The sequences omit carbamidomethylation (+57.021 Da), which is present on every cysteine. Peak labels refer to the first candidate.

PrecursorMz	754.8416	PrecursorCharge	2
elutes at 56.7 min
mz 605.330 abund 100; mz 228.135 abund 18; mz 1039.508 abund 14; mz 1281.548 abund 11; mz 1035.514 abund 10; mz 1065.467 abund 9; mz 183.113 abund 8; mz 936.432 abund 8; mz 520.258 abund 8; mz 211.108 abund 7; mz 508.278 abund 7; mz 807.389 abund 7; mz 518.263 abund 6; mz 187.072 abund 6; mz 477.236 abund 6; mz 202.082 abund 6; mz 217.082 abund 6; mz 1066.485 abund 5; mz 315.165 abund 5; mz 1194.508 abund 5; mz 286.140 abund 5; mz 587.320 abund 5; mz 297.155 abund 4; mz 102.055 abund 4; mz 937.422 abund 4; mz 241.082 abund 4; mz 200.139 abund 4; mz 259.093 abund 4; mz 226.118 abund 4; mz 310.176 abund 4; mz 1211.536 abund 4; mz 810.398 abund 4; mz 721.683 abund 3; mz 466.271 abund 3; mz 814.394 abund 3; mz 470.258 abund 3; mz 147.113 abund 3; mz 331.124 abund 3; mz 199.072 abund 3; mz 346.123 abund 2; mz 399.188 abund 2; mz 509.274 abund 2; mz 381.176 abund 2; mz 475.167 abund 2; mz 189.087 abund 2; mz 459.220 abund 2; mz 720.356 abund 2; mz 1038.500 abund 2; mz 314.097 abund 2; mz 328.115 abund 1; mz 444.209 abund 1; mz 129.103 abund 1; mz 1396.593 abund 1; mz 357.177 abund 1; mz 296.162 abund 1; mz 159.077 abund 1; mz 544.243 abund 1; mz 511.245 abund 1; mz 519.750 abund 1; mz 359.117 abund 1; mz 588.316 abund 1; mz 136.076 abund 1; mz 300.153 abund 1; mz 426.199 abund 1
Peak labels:
102.055 → Imm-E
129.103 → y1-H2O
136.076 → Imm-Y
147.113 → y1
189.087 → int SE-CO
199.072 → int SE-H2O
200.139 → a2
202.082 → int NS
211.108 → b2-NH3
217.082 → int SE
228.135 → b2
241.082 → int EE-H2O
259.093 → int EE
296.162 → int PPT
297.155 → b3-H2O
310.176 → y2
315.165 → b3
328.115 → int SEE-H2O
331.124 → int NSE
346.123 → int SEE
426.199 → b4-H2O
444.209 → b4
459.220 → int PPTY
475.167 → int SEEE
508.278 → y4
587.320 → y5-H2O
605.330 → y5
720.356 → y6
807.389 → y7
936.432 → y8
1065.467 → y9
1194.508 → y10
1281.548 → y11
Suggested sequence: LNSEEESDPPTYK [high]
PTMs: none
Formula: C64H97N15O27
Calculated monoisotopic mass: 1507.6678 Da
Precursor mass error: +0.5 ppm
Intensity explained: 67%
Protein match: Vigilin (HDLBP, Q00341)
Taxon: Homo sapiens
Measured neutral mass: 1507.669 Da

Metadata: The specimen is from Homo sapiens. Conditions of this sample: material: cultured cells; method: SILAC triplex (light, medium, heavy), Q Exactive HCD DDA; mixed cell types: embryonic stem cells, embryonic stem cell-derived MSC, bone marrow-derived MSC; extract: nuclear protein fraction; fraction: 1. The peptide ions were fragmented by HCD.